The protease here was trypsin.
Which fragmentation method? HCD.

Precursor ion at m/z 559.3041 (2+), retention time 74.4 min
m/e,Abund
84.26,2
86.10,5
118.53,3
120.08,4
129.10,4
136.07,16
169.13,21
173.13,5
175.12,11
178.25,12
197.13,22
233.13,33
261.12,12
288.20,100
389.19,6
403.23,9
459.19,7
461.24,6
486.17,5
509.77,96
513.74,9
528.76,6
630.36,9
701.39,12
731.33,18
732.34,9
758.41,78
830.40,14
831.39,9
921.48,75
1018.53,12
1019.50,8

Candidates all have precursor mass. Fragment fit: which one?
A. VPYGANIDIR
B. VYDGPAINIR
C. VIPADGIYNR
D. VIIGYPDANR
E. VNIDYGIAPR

Option A: VPYGANIDIR. A count of matched b and y ions gives 12 for A, 5 for B, 3 for C, 4 for D and 3 for E.

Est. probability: 99%
Annotation: 86.10 [immonium L/I], 136.07 [immonium Y], 169.13 [a2], 175.12 [y1], 197.13 [b2], 288.20 [y2], 403.23 [y3], 461.24 [y8^2], 509.77 [y9^2], 630.36 [y5], 701.39 [y6], 758.41 [y7], 830.40 [b8], 921.48 [y8], 1018.53 [y9]